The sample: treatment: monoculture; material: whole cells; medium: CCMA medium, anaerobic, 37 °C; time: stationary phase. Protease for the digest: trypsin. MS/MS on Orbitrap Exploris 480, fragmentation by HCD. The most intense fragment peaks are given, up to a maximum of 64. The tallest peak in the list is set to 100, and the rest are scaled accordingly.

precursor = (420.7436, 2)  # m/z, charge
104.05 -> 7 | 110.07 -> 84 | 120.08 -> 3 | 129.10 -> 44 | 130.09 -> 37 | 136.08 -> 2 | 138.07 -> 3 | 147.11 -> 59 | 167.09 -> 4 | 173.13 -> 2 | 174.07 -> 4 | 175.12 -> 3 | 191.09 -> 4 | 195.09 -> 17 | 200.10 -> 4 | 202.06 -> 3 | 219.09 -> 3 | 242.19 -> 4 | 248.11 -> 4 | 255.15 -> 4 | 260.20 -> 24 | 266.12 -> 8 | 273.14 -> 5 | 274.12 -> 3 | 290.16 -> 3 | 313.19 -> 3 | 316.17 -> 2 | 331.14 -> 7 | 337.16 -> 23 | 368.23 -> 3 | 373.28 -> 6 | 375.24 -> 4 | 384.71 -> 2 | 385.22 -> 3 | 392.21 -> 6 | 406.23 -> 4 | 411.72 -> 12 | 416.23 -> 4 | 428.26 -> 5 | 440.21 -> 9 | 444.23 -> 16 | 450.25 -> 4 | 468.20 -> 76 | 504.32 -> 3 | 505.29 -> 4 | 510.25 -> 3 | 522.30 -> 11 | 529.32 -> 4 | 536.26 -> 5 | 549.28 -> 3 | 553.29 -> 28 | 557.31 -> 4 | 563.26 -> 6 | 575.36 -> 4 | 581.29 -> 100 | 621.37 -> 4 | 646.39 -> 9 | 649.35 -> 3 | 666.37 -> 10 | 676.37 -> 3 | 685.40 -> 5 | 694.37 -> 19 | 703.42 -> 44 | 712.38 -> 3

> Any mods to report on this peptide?
No modifications to list.

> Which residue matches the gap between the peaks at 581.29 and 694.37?
The spacing of 113.08 matches leucine or isoleucine (L/I), whose residue mass is 113.08.

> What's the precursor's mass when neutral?
It is 839.473 Da, since (m/z − 1.00728) × 2 gives that value.

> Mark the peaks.
147.11 -> y1 +K, 260.20 -> y2 +L, 373.28 -> y3 +L, 504.32 -> y4 +M, 575.36 -> y5 +A, 646.39 -> y6 +A, 703.42 -> y7 +G, 195.09 -> b2 +HG, 266.12 -> b3 +A, 337.16 -> b4 +A, 468.20 -> b5 +M, 581.29 -> b6 +L, 694.37 -> b7 +L, 129.10 -> y1-H2O, 130.09 -> y1-NH3, 242.19 -> y2-H2O, 248.11 -> b3-H2O, 676.37 -> b7-H2O, 167.09 -> a2, 440.21 -> a5, 553.29 -> a6, 666.37 -> a7, 200.10 -> int. GAA, 274.12 -> int. AAM, 316.17 -> int. AML, 331.14 -> int. GAAM, 104.05 -> imm. M, 110.07 -> imm. H

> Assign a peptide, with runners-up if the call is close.
HGAAMLLK (very strong)